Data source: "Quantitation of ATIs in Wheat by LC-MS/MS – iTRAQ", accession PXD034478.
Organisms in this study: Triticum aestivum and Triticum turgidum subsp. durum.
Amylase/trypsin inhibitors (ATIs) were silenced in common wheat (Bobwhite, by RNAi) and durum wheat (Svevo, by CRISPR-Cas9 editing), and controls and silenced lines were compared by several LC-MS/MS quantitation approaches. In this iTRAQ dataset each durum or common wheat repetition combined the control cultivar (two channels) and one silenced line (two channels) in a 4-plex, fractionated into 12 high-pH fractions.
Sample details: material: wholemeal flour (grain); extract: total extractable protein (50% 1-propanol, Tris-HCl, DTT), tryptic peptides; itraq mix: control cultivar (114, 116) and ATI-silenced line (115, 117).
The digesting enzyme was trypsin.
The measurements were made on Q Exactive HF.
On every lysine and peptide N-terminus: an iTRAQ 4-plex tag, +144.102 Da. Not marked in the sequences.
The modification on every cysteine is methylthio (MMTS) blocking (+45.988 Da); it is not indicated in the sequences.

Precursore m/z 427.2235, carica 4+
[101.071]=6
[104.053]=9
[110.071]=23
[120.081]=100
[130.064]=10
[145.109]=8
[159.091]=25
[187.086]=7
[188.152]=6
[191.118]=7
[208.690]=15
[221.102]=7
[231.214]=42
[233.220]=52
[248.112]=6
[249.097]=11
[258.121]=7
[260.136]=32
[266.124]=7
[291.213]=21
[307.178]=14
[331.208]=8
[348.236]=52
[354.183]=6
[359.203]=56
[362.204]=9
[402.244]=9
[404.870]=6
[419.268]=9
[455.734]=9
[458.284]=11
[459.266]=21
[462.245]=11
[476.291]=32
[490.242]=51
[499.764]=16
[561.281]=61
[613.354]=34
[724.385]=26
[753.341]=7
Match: DVMAFAWQHQGK (confident)
Theoretical neutral mass: 1704.8650 Da; Mass error: -0.1 ppm; Share of listed intensity explained: 75%; Bonds covered: 9 of 11; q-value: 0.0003; Order taken from the database: A6-Q8
Assignments:
m/z 101.071: Imm-Q
m/z 104.053: Imm-M
m/z 110.071: Imm-H
m/z 120.081: Imm-F
m/z 145.109: intact tag
m/z 159.091: Imm-W
m/z 258.121: internal-AW
m/z 260.136: b1
m/z 266.124: internal-QH
m/z 291.213: y1
m/z 307.178: y4^2
m/z 331.208: a2
m/z 348.236: y2
m/z 359.203: b2
m/z 455.734: y6-17^2
m/z 458.284: y3-18
m/z 459.266: y3-17
m/z 462.245: a3
m/z 476.291: y3
m/z 490.242: b3
m/z 499.764: y7^2
m/z 561.281: b4
m/z 613.354: y4
m/z 724.385: y5-17